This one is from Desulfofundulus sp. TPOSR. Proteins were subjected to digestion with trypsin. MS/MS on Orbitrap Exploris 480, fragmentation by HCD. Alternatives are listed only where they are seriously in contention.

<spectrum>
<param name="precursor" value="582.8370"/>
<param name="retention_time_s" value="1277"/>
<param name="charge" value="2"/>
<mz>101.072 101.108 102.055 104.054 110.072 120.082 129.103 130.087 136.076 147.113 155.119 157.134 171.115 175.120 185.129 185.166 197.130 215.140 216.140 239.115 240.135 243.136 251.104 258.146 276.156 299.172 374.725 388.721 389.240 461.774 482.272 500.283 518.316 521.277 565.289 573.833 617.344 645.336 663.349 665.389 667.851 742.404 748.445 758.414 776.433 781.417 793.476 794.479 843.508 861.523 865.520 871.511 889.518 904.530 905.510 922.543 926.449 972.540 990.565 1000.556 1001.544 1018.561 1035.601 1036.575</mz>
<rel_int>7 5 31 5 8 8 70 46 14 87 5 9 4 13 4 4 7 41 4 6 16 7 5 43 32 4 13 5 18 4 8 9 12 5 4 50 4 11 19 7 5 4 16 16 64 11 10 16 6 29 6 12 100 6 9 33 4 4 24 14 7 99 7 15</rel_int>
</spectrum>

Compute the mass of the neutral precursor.
Neutral mass = 2 × (m/z − 1.00728) = 1163.659 Da.

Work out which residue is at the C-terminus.
K (lysine).

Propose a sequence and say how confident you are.
#1 EITRYLLEK, high

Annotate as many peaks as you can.
101.108: imm K
102.055: a1
129.103: y1-H2O
130.087: y1-NH3
136.076: imm Y
147.113: y1
215.140: a2
243.136: b2
258.146: y2-H2O
276.156: y2
388.721: b6^2+
389.240: y3
461.774: y7^2+
482.272: b4-H2O
500.283: b4
518.316: y8^2+
573.833: p-H2O^2+
645.336: b5-H2O
663.349: b5
665.389: y5
758.414: b6-H2O
776.433: b6
861.523: a7
871.511: b7-H2O
889.518: b7
904.530: y7-H2O
905.510: y7-NH3
922.543: y7
990.565: a8
1000.556: b8-H2O
1001.544: b8-NH3
1018.561: b8

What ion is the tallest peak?
m/z 889.518 corresponds to b7, i.e. the first 7 residues (EITRYLL), charge 1+.

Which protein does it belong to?
LAO/AO transport system kinase (SAMN02745219_00931, A0A1M6DIX7, Desulfofundulus thermosubterraneus), residues 367 to 375.